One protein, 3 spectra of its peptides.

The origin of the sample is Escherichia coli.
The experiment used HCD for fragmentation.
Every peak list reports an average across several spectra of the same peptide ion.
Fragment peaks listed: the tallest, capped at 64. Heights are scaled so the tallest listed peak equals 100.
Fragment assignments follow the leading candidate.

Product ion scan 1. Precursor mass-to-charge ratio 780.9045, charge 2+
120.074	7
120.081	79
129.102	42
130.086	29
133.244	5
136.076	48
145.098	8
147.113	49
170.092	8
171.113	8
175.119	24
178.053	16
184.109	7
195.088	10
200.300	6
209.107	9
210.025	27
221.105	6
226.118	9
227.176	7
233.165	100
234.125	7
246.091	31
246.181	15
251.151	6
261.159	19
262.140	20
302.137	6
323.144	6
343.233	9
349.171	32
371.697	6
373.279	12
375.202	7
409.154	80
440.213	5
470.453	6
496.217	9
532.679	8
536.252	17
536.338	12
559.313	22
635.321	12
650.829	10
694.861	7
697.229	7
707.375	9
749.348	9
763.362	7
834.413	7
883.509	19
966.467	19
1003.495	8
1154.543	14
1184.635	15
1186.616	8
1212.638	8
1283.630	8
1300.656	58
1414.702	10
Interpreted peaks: 147.11 y1; 262.14 y2; 349.17 y3; 559.31 y5; 883.51 y8; 1186.62 y11; 1300.66 y13; 650.83 y13^2; 707.38 y14^2; 261.16 b2; 375.20 b4; 834.41 b8; 1212.64 b12; 1414.70 b14; 129.10 y1-H2O; 130.09 y1-NH3; 1283.63 y13-NH3; 233.17 a2; 1184.64 a12; 171.11 int. IG; 120.08 immonium F
Leading candidate: FIGGTSDRPAPISDK, probability 0.99

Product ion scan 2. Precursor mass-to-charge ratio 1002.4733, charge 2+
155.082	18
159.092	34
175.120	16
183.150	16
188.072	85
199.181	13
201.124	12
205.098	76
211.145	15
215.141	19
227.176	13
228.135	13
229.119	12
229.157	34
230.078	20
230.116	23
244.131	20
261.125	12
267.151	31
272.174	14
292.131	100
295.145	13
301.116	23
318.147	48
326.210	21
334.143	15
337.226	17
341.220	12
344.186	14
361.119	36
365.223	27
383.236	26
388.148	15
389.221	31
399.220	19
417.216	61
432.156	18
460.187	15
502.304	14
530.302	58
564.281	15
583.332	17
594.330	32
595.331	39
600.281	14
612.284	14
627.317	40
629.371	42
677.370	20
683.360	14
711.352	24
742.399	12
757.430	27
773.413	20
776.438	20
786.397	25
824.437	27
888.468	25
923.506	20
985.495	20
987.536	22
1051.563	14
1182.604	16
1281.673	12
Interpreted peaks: 205.10 y1; 292.13 y2; 295.15 b2; 612.28 b5; 711.35 b6; 824.44 b7; 923.51 b8; 1051.56 b9; 1182.60 b10; 1281.67 b11; 460.19 y4-H2O; 267.15 a2; 683.36 a6; 301.12 int. NDA; 318.15 int. PGY; 341.22 int. LVQ; 361.12 int. MND; 388.15 int. NDAS; 417.22 int. PGYV; 432.16 int. MNDA; 530.30 int. PGYVL; 629.37 int. PGYVLV; 159.09 immonium W
Leading candidate: FFPGYVLVQMVMNDASW, probability 0.99

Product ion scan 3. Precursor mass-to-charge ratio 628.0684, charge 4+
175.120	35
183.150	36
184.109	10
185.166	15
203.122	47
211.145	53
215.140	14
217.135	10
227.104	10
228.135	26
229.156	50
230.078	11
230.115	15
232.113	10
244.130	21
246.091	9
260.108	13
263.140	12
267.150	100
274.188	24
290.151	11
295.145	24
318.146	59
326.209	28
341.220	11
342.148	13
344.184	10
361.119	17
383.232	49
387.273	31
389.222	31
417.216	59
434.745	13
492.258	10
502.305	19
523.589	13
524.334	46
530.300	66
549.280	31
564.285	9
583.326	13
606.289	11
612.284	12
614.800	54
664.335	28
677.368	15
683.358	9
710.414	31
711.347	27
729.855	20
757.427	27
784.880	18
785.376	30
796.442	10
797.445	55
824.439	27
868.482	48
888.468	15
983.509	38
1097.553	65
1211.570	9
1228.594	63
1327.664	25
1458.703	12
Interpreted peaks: 175.12 y1; 274.19 y2; 387.27 y3; 524.33 y4; 710.41 y5; 797.45 y6; 868.48 y7; 434.75 y7^2; 983.51 y8; 492.26 y8^2; 1097.55 y9; 549.28 y9^2; 1228.59 y10; 614.80 y10^2; 1327.66 y11; 664.34 y11^2; 1458.70 y12; 729.86 y12^2; 295.15 b2; 612.28 b5; 711.35 b6; 824.44 b7; 1211.57 y10-NH3; 606.29 y10-NH3^2; 784.88 y13-H2O^2; 785.38 y13-NH3^2; 267.15 a2; 683.36 a6; 796.44 a7; 228.14 int. VQ; 230.08 int. ND; 232.11 int. QM-CO; 246.09 int. MN; 260.11 int. QM; 263.14 int. YV; 318.15 int. PGY; 341.22 int. LVQ; 361.12 int. MND; 417.22 int. PGYV; 530.30 int. PGYVL
Leading candidate: FFPGYVLVQMVMNDASWHLVR, probability 0.99

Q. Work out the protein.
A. Transcription termination/antitermination protein NusG (nusG, P0AFG0).

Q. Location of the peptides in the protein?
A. FFPGYVLVQMVMNDASW (64-80), FFPGYVLVQMVMNDASWHLVR (64-84), FIGGTSDRPAPISDK (92-106).

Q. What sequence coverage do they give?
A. Of the 181 residues in the protein, the peptides cover 36, or 20%.